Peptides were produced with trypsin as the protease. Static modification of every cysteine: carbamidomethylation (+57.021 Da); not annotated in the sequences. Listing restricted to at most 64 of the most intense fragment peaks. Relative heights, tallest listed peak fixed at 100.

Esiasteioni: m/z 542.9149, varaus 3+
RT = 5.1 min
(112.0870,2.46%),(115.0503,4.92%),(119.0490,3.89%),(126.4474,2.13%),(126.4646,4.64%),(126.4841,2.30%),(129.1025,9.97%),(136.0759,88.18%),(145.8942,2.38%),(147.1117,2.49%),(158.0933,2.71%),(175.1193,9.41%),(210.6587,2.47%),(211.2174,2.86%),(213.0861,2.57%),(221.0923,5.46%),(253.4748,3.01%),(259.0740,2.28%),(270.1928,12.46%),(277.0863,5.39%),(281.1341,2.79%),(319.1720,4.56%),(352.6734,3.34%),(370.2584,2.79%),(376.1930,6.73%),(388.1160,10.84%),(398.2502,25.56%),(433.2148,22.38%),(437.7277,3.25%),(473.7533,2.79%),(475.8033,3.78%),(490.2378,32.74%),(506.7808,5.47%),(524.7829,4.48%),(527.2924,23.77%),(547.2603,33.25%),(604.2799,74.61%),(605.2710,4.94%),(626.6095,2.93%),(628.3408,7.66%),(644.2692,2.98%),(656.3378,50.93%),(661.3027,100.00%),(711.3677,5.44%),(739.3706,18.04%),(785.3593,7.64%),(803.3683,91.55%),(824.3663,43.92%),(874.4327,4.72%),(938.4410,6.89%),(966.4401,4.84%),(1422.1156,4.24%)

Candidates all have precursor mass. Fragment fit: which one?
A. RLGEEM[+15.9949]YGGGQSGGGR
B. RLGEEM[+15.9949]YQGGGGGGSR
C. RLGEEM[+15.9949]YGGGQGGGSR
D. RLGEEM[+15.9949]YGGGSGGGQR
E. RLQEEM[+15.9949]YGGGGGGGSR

E, RLQEEM[+15.9949]YGGGGGGGSR. Matched b and y ion counts: 3 for A, 8 for B, 5 for C, 2 for D and 15 for E.

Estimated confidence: 99%
Peak labels: y1 175.1193 | y3 319.1720 | y4 376.1930 | y5 433.2148 | y6 490.2378 | y7 547.2603 | y8 604.2799 | y9 661.3027 | y10 824.3663 | b2 270.1928 | b3 398.2502 | b4 527.2924 | b5 656.3378 | b6 803.3683 | b7 966.4401 | y1-NH3 158.0933 | y9-NH3 644.2692 | b6-CH4SO 739.3706 | b6-H2O 785.3593 | a3 370.2584 | a5 628.3408 | a7 938.4410 | internal GG 115.0503 | internal YG 221.0923 | internal EM[+15.9949]-H2O 259.0740 | internal EM[+15.9949] 277.0863 | imm(R-NH3) 112.0870 | imm(Y) 136.0759